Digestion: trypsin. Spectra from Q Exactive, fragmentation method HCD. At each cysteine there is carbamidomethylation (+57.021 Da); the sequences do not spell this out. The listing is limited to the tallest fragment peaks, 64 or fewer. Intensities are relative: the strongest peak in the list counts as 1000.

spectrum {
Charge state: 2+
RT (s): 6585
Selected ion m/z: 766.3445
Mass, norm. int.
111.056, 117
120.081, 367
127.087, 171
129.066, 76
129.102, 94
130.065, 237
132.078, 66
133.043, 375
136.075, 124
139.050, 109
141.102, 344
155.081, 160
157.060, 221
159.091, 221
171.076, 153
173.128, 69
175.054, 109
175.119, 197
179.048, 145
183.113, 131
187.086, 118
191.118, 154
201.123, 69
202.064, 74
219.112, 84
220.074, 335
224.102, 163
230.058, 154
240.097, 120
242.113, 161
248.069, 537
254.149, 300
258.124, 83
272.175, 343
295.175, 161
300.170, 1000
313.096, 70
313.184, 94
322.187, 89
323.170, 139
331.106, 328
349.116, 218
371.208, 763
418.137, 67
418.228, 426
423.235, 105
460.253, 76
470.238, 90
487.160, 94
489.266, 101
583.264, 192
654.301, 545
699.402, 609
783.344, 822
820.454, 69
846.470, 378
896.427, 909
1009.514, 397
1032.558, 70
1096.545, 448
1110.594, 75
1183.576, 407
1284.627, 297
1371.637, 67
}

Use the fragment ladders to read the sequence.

Given a precursor m/z of 766.3445 and a charge of 2+, the neutral mass equals 1530.674 Da.

y ions read from the C-terminal end; the starting point is water plus a proton (19.018):
y1 175.119: +156.101 = R
y2 322.187: +147.068 = F
y3 423.235: +101.048 = T
y4 583.264: +160.029 = C(+57.02)
y5 654.301: +71.037 = A
y6 783.344: +129.043 = E
y7 896.427: +113.083 = L/I
y8 1009.514: +113.087 = L/I
y9 1096.545: +87.031 = S
y10 1183.576: +87.031 = S
y11 1284.627: +101.051 = T
What is left from the last y ion to MH+: 247.05 = a gap that may be C(+57.02) + S (this step gives no order)

Series: b; read from: N-terminus; start: a proton (1.007):
b2 248.069: +247.062 = a gap that may be C(+57.02) + S (this step gives no order)
b3 349.116: +101.047 = T

That gives [gap 247.062]TSSLLEACTFR; these steps do not settle the rest. L = Leu or Ile.

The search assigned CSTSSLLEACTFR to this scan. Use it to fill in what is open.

- C(+57.02)S: calculated 247.063, observed 247.062
Calculated mass 1530.681 Da; observed 1530.674 Da.

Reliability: 99%
Peak identities:
- 175.119: y1
- 322.187: y2
- 423.235: y3
- 583.264: y4
- 654.301: y5
- 783.344: y6
- 896.427: y7
- 1009.514: y8
- 1096.545: y9
- 1183.576: y10
- 1284.627: y11
- 248.069: b2
- 349.116: b3
- 230.058: b2-H2O
- 331.106: b3-H2O
- 418.137: b4-H2O
- 133.043: a1
- 220.074: a2
- 173.128: internal SL-CO
- 183.113: internal SL-H2O
- 201.123: internal SL
- 120.081: imm(F)